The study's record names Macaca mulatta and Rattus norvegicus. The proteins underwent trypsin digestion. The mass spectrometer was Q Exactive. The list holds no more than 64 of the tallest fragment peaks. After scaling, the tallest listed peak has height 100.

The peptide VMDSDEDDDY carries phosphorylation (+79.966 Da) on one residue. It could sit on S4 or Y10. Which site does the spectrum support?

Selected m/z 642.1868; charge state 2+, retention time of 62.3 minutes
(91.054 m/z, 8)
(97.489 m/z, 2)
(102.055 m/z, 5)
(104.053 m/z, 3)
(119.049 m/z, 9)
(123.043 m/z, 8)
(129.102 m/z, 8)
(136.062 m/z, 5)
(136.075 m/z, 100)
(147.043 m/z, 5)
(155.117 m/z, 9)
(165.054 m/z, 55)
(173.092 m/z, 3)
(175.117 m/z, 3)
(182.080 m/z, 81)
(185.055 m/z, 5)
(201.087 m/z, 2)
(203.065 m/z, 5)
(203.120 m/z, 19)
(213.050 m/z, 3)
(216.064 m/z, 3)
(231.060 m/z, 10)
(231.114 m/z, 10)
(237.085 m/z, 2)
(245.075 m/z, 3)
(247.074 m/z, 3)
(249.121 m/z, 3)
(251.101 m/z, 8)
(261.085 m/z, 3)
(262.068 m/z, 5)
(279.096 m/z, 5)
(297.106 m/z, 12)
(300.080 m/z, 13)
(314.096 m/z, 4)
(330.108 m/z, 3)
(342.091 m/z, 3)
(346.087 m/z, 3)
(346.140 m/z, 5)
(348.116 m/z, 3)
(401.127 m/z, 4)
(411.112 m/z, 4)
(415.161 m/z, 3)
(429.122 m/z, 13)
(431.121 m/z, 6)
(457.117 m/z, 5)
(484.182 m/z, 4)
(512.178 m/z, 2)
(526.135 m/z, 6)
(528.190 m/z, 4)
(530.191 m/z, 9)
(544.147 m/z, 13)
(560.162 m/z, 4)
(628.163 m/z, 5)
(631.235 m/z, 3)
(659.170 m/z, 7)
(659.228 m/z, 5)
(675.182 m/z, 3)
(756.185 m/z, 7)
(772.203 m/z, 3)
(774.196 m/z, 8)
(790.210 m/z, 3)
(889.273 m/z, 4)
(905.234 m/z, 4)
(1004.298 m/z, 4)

The modified residue is S4: VMDS(ph)DEDDDY. Checked against y1 at 182.080, y2 at 297.106 and b5 at 628.163: S4 fits, no fit for Y10.

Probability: 0.99
Labelled peaks:
102.055: immonium E
104.053: immonium M
136.075: immonium Y
182.080: y1
203.065: internal-DD-28
203.120: a2
231.060: internal-DD
231.114: b2
245.075: internal-DE
247.074: internal-MD
279.096: y2-18
297.106: y2
346.087: internal-DDD
346.140: b3
415.161: b4-98
530.191: b5-98
628.163: b5
659.228: b6-98
889.273: b8-98
1004.298: b9-98